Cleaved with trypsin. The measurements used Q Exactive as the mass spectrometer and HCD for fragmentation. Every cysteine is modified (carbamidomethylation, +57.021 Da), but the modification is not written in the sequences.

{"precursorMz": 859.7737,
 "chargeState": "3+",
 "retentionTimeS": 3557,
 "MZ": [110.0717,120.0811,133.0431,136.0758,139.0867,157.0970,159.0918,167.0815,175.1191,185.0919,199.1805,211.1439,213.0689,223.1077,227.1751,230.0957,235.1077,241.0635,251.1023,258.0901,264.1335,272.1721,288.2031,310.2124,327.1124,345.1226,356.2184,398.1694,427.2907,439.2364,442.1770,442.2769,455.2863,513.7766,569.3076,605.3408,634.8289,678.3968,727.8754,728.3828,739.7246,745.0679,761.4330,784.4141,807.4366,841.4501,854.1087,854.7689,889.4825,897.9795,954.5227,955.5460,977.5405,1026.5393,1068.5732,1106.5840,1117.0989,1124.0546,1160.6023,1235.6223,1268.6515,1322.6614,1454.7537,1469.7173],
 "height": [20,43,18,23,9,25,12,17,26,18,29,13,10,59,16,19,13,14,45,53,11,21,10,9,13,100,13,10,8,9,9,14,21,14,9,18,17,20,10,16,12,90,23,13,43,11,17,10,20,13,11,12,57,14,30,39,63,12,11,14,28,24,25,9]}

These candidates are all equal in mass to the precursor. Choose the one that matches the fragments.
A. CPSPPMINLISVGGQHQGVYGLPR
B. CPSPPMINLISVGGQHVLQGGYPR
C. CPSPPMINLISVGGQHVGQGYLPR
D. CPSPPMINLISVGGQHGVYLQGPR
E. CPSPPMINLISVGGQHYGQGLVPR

CPSPPMINLISVGGQHQGVYGLPR, listed as A.

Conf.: confident
Fragment ions: y1 +R at 175.1191, y2 +P at 272.1721, y4 +GL at 442.2769, y5 +Y at 605.3408, y7 +GV at 761.4330, y8 +Q at 889.4825, y9 +H at 1026.5393, y9++ at 513.7766, y12 +GGQ at 1268.6515, y12++ at 634.8289, y14 +SV at 1454.7537, y14++ at 727.8754, y15++ +I at 784.4141, y17++ +NL at 897.9795, y18++ +I at 954.5227, y20++ +PM at 1068.5732, y21++ +P at 1117.0989, y21+++ at 745.0679, y22++ +S at 1160.6023, b2 +CP at 258.0901, b3 +S at 345.1226, b4 +P at 442.1770, b3-H2O at 327.1124, a1 at 133.0431, a2 at 230.0957, precursor-NH3+++ at 854.1087, int. VG at 157.0970, int. PS-H2O at 167.0815, int. PS at 185.0919, int. LI-CO at 199.1805, int. LP at 211.1439, int. LI at 227.1751, int. PPMI at 439.2364, int. PMINL at 569.3076, H immonium at 110.0717, Y immonium at 136.0758, y14++ 13C at 728.3828